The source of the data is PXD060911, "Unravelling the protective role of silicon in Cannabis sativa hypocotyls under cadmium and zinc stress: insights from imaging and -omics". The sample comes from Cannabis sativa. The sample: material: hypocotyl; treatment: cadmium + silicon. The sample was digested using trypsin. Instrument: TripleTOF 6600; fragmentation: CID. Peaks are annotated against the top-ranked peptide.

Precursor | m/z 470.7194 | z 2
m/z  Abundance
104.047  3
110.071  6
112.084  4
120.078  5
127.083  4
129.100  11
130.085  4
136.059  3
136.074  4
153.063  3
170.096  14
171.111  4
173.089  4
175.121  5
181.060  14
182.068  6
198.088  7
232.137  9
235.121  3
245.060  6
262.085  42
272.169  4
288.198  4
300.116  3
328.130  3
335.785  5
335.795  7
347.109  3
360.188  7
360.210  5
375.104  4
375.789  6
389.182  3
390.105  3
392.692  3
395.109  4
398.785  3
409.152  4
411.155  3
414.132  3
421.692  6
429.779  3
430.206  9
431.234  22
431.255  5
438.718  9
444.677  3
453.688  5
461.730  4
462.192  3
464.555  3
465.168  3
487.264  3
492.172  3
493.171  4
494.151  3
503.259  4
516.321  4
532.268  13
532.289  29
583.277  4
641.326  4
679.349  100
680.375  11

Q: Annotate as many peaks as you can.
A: 175.121 y1, 232.137 y2, 431.234 y4, 532.289 y5, 679.349 y6, 262.085 b2, 409.152 b3, 198.088 b2-CH4SO, 245.060 b2-NH3, 493.171 b4-NH3, 438.718 parent-CH4SO²⁺, 173.089 internal TA, 120.078 Imm-F

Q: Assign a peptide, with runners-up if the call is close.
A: NM(ox)FTAQGR
Estimated confidence: 0.90

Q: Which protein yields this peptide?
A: Pectinesterase (G4B88_010707, A0A7J6F7E8), residues 460 to 467; it is shared, with other genes numbering 1.

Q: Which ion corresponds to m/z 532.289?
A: The signal at m/z 532.289 corresponds to y5, namely the last 5 residues (TAQGR), charge 1+.

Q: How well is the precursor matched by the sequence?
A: Theoretical m/z 470.7189; mass error +1.1 ppm.

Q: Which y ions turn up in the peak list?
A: y1, y2, y4, y5 and y6.